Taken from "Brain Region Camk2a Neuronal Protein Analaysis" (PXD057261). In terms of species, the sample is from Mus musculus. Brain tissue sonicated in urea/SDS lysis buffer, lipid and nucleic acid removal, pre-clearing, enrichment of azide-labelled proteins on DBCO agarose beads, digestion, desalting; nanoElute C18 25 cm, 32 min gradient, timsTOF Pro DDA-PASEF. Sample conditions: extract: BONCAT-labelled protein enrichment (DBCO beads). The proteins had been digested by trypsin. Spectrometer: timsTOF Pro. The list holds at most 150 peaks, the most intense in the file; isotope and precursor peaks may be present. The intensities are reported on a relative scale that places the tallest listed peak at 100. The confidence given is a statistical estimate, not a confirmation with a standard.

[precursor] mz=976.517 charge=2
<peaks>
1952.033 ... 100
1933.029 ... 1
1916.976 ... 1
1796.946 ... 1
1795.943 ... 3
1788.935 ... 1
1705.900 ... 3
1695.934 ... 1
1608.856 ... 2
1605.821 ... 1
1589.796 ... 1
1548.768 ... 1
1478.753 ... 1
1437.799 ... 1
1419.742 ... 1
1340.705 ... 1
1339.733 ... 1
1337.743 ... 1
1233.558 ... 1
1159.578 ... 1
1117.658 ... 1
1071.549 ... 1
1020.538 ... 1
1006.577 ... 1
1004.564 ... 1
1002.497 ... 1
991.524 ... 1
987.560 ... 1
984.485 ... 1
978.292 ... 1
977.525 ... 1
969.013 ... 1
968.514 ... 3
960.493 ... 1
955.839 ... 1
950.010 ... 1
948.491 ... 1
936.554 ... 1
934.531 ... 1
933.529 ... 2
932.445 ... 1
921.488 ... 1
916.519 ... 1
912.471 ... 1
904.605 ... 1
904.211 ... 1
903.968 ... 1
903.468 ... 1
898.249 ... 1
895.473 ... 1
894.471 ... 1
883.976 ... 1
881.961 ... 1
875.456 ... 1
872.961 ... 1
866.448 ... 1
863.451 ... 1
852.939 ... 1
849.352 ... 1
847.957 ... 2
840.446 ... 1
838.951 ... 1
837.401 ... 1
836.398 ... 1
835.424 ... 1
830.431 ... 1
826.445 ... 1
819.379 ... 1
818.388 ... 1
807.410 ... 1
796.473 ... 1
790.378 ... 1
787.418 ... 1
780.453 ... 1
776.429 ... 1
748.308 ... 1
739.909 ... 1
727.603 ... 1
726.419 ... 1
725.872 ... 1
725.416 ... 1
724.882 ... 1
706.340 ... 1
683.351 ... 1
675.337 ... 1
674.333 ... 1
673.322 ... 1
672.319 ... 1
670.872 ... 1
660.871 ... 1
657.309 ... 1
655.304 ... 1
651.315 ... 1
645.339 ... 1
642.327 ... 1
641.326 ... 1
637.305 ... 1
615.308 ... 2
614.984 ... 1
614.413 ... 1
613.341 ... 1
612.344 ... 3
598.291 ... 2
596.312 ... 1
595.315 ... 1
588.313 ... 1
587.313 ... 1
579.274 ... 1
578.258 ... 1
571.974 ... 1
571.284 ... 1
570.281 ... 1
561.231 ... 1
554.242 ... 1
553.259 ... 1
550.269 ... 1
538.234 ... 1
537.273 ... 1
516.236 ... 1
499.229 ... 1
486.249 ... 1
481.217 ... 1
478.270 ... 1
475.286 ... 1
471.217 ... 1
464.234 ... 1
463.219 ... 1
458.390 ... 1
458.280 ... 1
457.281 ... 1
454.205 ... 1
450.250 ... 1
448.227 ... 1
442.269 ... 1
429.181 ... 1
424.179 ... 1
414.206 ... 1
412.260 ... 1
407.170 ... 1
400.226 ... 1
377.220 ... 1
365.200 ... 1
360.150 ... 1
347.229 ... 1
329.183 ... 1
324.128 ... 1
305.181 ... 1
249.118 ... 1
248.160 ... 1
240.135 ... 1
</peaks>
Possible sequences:
- GVTSGNVGYLAHAIHQVTK [high]
PTMs: none
Share of listed intensity explained: 74%
Cleavages seen: 14 of 18
Protein: Aspartate aminotransferase, mitochondrial (Got2, P05202)
Measured neutral mass: 1951.019 Da
Peptide ends: one end was not made by the enzyme
Residues the ladder does not order: G1-V2, S4-N6, G8-Y9
Fragment matches: precursor+ (1952.033), y5+ (612.344), y17+ (1795.943), y16++ (847.957), b7-NH3+ (598.291), y8+ (933.529), b7+ (615.308), b16+ (1605.821), b18++ (903.468), y6+ (725.416), b10+ (948.491), y12+ (1337.743), y7+ (796.473), y4+ (475.286), a7+ (587.313), y6+ isotope (726.419), y3+ (347.229), y9+ (1004.564), y17+ isotope (1796.946), b18-NH3+ (1788.935), y4-H2O+ (457.281), b18++ isotope (903.968), b17++ (852.939), y5-NH3+ (595.315), y8+ isotope (934.531), b12-NH3++ (570.281), b18-H2O++ (894.471), y16-H2O++ (838.951), y2+ (248.160), b8-NH3+ (655.304), a7+ isotope (588.313), b6+ (516.236), y4-H2O+ isotope (458.280), y12-NH3++ (660.871), b11-NH3+ (1002.497), b3-H2O+ (240.135), y8-NH3+ (916.519), b14+ (1340.705), y10+ (1117.658)